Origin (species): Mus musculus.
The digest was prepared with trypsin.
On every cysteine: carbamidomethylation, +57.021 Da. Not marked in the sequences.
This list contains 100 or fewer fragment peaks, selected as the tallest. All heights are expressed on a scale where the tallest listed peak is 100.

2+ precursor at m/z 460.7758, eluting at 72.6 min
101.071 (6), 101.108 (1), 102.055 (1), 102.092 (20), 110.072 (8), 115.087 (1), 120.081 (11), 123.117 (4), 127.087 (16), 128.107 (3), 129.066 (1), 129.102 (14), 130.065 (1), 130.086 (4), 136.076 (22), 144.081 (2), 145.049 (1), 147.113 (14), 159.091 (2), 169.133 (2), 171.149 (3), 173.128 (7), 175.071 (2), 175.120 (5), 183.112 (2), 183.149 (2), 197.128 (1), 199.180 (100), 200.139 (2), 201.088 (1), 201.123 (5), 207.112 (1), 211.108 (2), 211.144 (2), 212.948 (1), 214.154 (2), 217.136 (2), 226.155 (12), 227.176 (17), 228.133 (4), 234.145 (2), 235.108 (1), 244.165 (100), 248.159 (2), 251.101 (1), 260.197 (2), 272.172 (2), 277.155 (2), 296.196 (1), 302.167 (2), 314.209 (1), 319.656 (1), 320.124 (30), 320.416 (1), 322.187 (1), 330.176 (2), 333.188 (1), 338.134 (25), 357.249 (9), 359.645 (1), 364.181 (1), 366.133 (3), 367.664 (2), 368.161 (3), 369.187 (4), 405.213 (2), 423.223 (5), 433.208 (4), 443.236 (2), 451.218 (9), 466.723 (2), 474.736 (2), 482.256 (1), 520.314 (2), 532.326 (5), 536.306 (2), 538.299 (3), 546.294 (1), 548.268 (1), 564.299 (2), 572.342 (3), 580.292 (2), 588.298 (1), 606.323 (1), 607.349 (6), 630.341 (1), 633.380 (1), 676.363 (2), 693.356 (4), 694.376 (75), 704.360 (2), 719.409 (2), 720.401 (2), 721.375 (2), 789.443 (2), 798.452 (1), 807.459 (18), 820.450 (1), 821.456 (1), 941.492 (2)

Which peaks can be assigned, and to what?
147.113 → y1
244.165 → y2
357.249 → y3
520.314 → y4
607.349 → y5
694.376 → y6
807.459 → y7
227.176 → b2
314.209 → b3
564.299 → b5
129.102 → y1-H2O
130.086 → y1-NH3
226.155 → y2-H2O
676.363 → y6-H2O
789.443 → y7-H2O
296.196 → b3-H2O
546.294 → b5-H2O
199.180 → a2
536.306 → a5
173.128 → int(IS-CO)
175.071 → int(SS)
183.112 → int(IS-H2O)
183.149 → int(LP-CO)
201.123 → int(IS)
211.144 → int(LP)
251.101 → int(SY)
277.155 → int(YL)
320.124 → int(SSY-H2O)
338.134 → int(SSY)
451.218 → int(ISSY)
101.108 → Imm-K
136.076 → Imm-Y

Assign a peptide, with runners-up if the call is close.
  IISSYLPK (prob. 0.99)